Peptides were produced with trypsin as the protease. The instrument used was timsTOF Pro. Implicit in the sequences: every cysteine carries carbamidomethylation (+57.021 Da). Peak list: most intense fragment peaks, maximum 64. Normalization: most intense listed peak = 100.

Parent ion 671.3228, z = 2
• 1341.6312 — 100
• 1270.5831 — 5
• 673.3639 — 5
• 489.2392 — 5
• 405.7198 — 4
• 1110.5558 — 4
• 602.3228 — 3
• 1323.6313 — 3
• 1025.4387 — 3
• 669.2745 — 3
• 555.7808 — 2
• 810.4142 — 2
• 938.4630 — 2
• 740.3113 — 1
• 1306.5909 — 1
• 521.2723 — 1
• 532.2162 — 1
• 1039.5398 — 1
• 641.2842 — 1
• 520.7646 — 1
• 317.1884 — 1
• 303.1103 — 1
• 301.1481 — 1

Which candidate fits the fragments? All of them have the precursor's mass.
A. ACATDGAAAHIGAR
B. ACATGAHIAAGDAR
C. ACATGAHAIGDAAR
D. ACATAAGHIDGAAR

ACATGAHAIGDAAR, choice C. The b and y ion matches total 6 for A, 12 for B, 16 for C and 11 for D.

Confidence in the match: 99%
Peak identities: 317.1884 (y3+), 489.2392 (y5+), 602.3228 (y6+), 673.3639 (y7+), 810.4142 (y8+), 405.7198 (y8++), 938.4630 (y10+), 1039.5398 (y11+), 1110.5558 (y12+), 555.7808 (y12++), 1270.5831 (y13+), 303.1103 (b3+), 532.2162 (b6+), 669.2745 (b7+), 740.3113 (b8+), 1025.4387 (b11+), 1341.6312 (precursor+), 301.1481 (int(ATGA))